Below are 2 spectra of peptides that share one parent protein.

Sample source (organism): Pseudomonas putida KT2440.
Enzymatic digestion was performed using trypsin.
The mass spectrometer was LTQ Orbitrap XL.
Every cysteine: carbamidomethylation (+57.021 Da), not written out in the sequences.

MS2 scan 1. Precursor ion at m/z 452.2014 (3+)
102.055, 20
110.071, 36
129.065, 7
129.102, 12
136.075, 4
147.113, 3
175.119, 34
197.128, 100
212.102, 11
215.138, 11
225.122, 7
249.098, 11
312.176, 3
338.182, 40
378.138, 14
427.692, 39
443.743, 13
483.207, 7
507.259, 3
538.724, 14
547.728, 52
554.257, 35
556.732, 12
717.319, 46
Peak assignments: {"175.119": "y1", "338.182": "y2", "554.257": "y4", "717.319": "y5", "427.692": "y6 2+", "556.732": "y8 2+", "547.728": "y8-H2O 2+", "225.122": "b2-H2O", "483.207": "b4-H2O", "102.055": "a1", "215.138": "a2", "110.071": "immonium H", "136.075": "immonium Y"}
Peptide call: ELEEHYSEYR
ID confidence: 0.99

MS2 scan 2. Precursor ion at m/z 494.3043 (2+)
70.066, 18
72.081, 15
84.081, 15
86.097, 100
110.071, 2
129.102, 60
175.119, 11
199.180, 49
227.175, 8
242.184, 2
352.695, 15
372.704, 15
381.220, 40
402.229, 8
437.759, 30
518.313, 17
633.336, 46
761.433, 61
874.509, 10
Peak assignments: {"175.119": "y1", "518.313": "y4", "633.336": "y5", "761.433": "y6", "381.220": "y6 2+", "874.509": "y7", "437.759": "y7 2+", "227.175": "b2", "372.704": "y6-NH3 2+", "199.180": "a2", "242.184": "LK internal", "72.081": "immonium V", "84.081": "immonium K-NH3", "86.097": "immonium L/I"}
Peptide call: ILKDMIVR
ID confidence: 0.99

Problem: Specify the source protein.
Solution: Isoleucine--tRNA ligase (ileS, Q88Q92).

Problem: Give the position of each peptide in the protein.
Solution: ILKDMIVR (73-80), ELEEHYSEYR (704-713).

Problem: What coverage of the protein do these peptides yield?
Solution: 2% of the sequence (18 out of 943 residues).